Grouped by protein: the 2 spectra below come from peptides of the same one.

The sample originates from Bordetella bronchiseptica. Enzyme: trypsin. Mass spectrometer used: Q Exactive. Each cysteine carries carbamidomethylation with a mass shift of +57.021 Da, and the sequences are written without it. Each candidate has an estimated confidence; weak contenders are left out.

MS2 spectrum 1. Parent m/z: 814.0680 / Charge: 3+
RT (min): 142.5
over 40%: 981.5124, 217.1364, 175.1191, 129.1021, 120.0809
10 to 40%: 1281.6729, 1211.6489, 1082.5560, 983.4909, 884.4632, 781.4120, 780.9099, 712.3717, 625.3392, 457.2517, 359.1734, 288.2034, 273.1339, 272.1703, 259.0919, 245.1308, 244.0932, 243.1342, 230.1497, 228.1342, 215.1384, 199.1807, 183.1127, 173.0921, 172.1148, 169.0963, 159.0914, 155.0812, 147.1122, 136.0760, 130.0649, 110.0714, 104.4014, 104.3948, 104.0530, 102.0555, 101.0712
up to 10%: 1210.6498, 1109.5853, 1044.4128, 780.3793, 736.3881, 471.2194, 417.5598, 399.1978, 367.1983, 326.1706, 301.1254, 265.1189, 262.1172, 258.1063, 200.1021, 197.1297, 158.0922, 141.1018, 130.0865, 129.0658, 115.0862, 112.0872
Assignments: {"175.1191": "y1 +R", "457.2517": "y5", "625.3392": "y7 +PA", "712.3717": "y8 +S", "884.4632": "y10 +AT", "981.5124": "y11 +P", "1109.5853": "y12 +K", "1210.6498": "y13 +T", "1281.6729": "y14 +A", "245.1308": "b2 +ML", "359.1734": "b3 +N", "158.0922": "y1-NH3", "217.1364": "a2", "102.0555": "imm. E", "104.0530": "imm. M", "112.0872": "imm. R-NH3", "159.0914": "imm. W", "1211.6489": "y13 M+1"}
Proposed sequence: MLNWEEENIATKPATSPAPAGGR, probability 0.99

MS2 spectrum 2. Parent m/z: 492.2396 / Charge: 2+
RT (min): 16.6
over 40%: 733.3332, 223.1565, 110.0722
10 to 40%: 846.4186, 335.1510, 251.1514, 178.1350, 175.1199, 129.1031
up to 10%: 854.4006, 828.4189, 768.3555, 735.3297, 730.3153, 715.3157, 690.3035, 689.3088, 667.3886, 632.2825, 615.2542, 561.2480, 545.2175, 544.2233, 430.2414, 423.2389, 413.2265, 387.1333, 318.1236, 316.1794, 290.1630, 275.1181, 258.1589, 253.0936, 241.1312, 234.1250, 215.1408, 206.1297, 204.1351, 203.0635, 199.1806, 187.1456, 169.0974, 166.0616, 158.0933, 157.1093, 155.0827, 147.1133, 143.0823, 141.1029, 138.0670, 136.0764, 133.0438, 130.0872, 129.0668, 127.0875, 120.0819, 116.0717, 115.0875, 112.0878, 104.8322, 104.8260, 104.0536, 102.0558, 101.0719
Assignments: {"175.1199": "y1 +R", "335.1510": "y2 +C", "561.2480": "y4 +PE", "632.2825": "y5 +A", "733.3332": "y6 +T", "846.4186": "y7 +I", "251.1514": "b2 +HI", "423.2389": "b4 +TA", "157.1093": "y1-H2O", "158.0933": "y1-NH3", "318.1236": "y2-NH3", "544.2233": "y4-NH3", "615.2542": "y5-NH3", "715.3157": "y6-H2O", "223.1565": "a2", "141.1029": "AP-CO internal", "169.0974": "AP internal", "187.1456": "IT-CO internal", "215.1408": "IT internal", "387.1333": "PEC internal", "102.0558": "imm. E", "110.0722": "imm. H", "112.0878": "imm. R-NH3", "133.0438": "imm. C(cam)"}
Proposed sequence: HITAPECR, probability 0.99

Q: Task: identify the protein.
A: Ribonucleoside-diphosphate reductase subunit beta (L490_4200, A0ABR4RJ56).

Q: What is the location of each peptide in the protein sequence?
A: MLNWEEENIATKPATSPAPAGGR (1-23), HITAPECR (153-160).

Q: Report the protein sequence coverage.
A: Coverage: 31 of 398 residues, 8%.